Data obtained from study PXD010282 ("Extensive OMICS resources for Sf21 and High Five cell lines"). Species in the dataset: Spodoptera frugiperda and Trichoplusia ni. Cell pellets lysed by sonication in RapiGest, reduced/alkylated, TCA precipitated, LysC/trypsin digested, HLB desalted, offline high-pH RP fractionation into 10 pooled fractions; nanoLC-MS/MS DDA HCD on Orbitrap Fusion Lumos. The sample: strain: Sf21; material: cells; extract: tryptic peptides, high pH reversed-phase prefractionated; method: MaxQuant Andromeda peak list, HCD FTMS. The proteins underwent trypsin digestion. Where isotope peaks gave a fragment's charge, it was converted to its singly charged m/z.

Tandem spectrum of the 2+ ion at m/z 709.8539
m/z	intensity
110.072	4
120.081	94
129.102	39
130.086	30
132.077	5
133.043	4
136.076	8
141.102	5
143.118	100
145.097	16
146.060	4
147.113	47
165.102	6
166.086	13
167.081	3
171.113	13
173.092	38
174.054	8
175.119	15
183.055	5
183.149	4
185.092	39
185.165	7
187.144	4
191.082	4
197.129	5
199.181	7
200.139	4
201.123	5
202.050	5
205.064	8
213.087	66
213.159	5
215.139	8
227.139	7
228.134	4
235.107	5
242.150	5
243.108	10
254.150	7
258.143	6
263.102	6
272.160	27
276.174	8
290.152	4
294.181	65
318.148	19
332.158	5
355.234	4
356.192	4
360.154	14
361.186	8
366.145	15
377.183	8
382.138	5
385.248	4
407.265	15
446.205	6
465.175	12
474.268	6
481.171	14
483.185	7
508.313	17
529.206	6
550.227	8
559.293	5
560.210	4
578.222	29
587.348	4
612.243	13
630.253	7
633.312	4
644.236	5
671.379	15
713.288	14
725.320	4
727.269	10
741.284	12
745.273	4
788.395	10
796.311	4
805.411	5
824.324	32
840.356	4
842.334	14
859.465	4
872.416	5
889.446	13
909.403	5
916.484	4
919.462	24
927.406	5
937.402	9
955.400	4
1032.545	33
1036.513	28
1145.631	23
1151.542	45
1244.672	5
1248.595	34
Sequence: GIPDFW(diox)YTIFK
Reliability: 90%
Close rivals: none
Modified residues: dioxidation on W6 | Theoretical neutral mass: 1417.6918 Da | Mass error: +1.0 ppm | Explained intensity: 49% | Bond coverage: 9 of 10 | Measured neutral mass: 1417.693 Da
Fragment ions:
ion	m/z
y(1)	147.113
y(2)	294.181
y(3)	407.265
y(4)	508.313
y(5)	671.379
y(6)	889.446
y(7)	1036.513
y(8)	1151.542
y(9)	1248.595
b(2)	171.113
y(1)-18	129.102
y(1)-17	130.086
y(6)-17	872.416
a(2)	143.118
int PDF	360.154
int W(diox)YT-18	465.175
int DFW(diox)	481.171
int W(diox)YT	483.185
int FW(diox)Y	529.206
int PDFW(diox)	578.222
int FW(diox)YT	630.253
int DFW(diox)Y	644.236
int PDFW(diox)Y	741.284
int PDFW(diox)YT	842.334
F immonium	120.081
Y immonium	136.076